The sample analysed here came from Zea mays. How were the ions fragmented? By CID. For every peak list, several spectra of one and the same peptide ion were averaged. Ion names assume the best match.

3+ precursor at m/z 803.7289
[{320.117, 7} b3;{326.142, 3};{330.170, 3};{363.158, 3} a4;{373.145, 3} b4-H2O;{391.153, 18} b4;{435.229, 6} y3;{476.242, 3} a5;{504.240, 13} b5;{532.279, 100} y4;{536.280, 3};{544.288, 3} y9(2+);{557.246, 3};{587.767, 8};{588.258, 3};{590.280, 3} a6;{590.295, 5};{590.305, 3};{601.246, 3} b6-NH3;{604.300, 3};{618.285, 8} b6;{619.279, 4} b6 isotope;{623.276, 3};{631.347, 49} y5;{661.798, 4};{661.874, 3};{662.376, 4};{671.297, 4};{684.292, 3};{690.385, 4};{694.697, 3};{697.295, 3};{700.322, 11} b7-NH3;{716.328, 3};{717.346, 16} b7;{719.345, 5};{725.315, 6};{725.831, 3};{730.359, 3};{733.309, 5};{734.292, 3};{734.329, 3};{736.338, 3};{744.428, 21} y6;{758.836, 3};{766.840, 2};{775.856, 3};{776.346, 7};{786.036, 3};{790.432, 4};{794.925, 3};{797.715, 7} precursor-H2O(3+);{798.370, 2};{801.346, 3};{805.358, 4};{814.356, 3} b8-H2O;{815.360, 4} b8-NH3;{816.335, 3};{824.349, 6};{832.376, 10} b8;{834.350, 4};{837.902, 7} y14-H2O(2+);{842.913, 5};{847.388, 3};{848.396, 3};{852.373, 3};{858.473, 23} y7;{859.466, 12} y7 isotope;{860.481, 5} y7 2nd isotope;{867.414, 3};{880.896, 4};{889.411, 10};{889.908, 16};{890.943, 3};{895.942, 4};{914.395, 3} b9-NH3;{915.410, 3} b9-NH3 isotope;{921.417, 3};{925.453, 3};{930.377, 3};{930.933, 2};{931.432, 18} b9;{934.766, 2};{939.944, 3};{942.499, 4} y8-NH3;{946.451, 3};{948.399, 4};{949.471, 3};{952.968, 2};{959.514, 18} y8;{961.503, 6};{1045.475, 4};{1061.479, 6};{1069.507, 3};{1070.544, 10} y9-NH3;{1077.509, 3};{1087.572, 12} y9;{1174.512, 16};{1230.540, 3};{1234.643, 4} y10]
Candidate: FDGALNVDVN[+0.9840]EFQTNLVPYPR 95%; else FDGALNVDVNEFQ[+0.9840]TNLVPYPR 5%
Localization is not certain.
PTMs: deamidation on N10 | Theoretical neutral mass: 2408.1648 Da | Share of listed intensity explained: 61% | Bonds covered: 15 of 20 | Order not fixed by the main ion series: F1-G3, N10-E11, Y19-R21